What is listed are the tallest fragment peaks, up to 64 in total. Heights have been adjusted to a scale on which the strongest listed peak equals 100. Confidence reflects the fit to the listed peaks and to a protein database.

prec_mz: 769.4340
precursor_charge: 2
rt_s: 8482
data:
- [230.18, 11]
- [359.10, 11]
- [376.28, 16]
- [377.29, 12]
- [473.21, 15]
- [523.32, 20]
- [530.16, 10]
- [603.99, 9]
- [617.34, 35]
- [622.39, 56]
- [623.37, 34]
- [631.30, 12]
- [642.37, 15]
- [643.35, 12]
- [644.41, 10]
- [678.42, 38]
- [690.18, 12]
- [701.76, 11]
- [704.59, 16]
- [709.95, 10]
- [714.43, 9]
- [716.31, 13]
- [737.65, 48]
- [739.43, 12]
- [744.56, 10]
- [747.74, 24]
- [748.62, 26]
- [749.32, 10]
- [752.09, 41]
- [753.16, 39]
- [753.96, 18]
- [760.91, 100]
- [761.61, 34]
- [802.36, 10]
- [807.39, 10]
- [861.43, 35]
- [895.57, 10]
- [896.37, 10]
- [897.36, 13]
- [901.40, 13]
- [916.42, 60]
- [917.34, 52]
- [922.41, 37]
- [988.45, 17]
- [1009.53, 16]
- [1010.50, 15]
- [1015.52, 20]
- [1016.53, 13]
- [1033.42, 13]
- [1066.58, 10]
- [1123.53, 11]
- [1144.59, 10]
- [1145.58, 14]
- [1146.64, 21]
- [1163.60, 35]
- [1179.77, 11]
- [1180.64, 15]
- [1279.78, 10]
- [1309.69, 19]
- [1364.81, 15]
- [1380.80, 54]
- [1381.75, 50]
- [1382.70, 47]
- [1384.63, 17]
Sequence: [TMT6plex]-ENTNLDVFK[TMT6plex]
Confidence in the match: firm, 99%
Chemical formula: C63[13C]8H114N14[15N]2O21; Intensity explained: 17%; From protein: Dehydrogenase/reductase SDR family member 7-like (LOC120093108, M0R4N4); Taxon: Rattus norvegicus; Neutral mass: 1536.853 Da; Cleavage: one end was not made by the enzyme; Residues the ladder does not order: T3-D6
Fragment matches:
* 359.10 = b(1)
* 376.28 = y(1)
* 473.21 = b(2)
* 523.32 = y(2)
* 622.39 = y(3)
* 916.42 = b(6)
* 1015.52 = b(7)
* 1016.53 = b(7) isotope
* 1144.59 = b(8)-H2O
* 1145.58 = b(8)-NH3
* 1179.77 = y(8)

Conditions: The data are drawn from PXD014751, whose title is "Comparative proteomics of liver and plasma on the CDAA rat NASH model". Species: Rattus norvegicus. Experimental condition: strain: Han Wistar (RjHan:WI); time: 12 weeks on diet; diet: CDAA and CSAA animals mixed in one TMT plex. Protein cleavage by trypsin. Fragmentation by CID; spectra measured on Orbitrap Fusion Lumos. Expect fragment mass errors of up to 0.5 m/z.